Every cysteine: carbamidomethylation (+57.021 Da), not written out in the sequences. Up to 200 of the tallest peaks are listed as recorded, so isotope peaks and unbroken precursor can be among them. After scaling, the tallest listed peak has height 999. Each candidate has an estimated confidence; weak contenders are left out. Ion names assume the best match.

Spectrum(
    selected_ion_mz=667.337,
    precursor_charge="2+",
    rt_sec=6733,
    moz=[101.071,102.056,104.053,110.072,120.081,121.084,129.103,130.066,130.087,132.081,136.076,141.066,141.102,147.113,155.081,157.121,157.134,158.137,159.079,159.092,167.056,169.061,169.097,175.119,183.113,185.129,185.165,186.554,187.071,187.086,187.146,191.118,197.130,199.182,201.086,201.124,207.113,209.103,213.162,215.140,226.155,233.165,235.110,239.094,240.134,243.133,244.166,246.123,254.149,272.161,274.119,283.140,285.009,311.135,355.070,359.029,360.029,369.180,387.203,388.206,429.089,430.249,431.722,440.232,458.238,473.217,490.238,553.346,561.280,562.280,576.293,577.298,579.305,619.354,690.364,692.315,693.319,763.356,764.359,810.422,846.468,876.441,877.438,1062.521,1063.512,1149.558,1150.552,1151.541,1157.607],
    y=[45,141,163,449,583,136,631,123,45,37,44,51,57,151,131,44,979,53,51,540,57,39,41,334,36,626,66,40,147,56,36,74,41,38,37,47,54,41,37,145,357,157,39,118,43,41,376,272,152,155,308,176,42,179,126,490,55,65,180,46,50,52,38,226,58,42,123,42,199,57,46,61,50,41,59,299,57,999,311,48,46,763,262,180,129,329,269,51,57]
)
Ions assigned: y1 +R 175.119, y3 +WE 490.238, y4 +A 561.280, y5 +M 692.315, y6 +A 763.356, y7 +L 876.441, y8 +W 1062.521, y9 +S 1149.558, b2 +AL 185.129, b3 +S 272.161, b4 +W 458.238, y3-NH3 473.217, b3-H2O 254.149, b4-H2O 440.232, a2 157.134, a3 244.166, internal LS-H2O 183.113, internal LS 201.124, internal SW-CO 246.123, internal SW 274.119, internal LSW 387.203, imm E 102.056, imm M 104.053, imm W 159.092, a2 13C 158.137, internal LSW 13C 388.206, y4 13C 562.280, y5 13C 693.319, y6 13C 764.359, y7 13C 877.438, y9 13C 1150.552
Putative peptide: ALSWLAMAWER
Estimated probability: 0.99
Competing matches: none found
PTMs: none; Chemical formula: C62H92N16O15S; Bond coverage: 8 of 10; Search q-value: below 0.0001; Organism: Paracoccus denitrificans; Observed mass: 1332.659 Da; Order taken from the database: A1-L2, W9-E10

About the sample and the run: The sample under study is from Paracoccus denitrificans PD1222. The sample: strain: PD1222; material: cells; time: mid-exponential phase; extract: SDS lysate, tryptic peptides (SP3). Digestion protease: trypsin. The experiment used Q Exactive as its mass spectrometer.